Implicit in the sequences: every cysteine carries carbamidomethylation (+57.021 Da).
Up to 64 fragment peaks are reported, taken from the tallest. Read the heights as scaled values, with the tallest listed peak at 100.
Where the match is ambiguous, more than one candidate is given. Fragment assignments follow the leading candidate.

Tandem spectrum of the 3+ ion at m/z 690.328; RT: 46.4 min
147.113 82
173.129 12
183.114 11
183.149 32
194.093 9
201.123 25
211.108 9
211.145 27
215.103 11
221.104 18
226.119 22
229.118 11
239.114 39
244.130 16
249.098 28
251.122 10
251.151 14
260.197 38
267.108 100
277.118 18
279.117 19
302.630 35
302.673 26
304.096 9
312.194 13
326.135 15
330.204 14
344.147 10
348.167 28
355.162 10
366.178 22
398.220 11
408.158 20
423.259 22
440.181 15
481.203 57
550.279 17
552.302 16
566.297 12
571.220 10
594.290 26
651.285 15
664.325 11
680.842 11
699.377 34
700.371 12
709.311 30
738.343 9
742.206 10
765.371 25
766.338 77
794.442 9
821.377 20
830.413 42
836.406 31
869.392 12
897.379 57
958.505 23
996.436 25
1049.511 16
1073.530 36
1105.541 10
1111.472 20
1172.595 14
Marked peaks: y(1) +K (147.113), y(2) +L (260.197), y(3) +Y (423.259), y(4) +E (552.302), y(5) +F (699.377), y(6) +M (830.413), y(7) +K (958.505), y(8) +D (1073.530), y(9) +V (1172.595), y(11)²⁺ +GM (680.842), y(12)²⁺ +D (738.343), b(2) +HE (267.108), b(3) +V (366.178), b(4) +D (481.203), b(5) +I (594.290), b(6) +D (709.311), b(6)²⁺ (355.162), b(7) +G (766.338), b(8) +M (897.379), b(9) +V (996.436), b(10) +D (1111.472), b(2)-H2O (249.098), b(3)-H2O (348.167), b(8)-H2O²⁺ (440.181), a(2) (239.114), a(5) (566.297), int EV-CO (201.123), int EV-H2O (211.108), int VD (215.103), int EV (229.118), int DK (244.130), int MF-CO (251.122), int FE (277.118), int MF (279.117), int DGM (304.096), int EVD-H2O (326.135), int EVD (344.147), int MFE (408.158), int MFEY (571.220)
Interpretation: HEVDIDGMVDKMFEYLK, probability 99%
Explained intensity: 71%
Backbone bonds with an ion: 15 of 16
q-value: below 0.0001
From protein: L-threonine 3-dehydrogenase, mitochondrial (EmuJ_000511900, A0A068Y017)

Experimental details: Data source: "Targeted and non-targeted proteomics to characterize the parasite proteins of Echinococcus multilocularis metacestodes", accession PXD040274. Sample organism: Echinococcus multilocularis. Proteolysis: trypsin. Fragmentation used: HCD.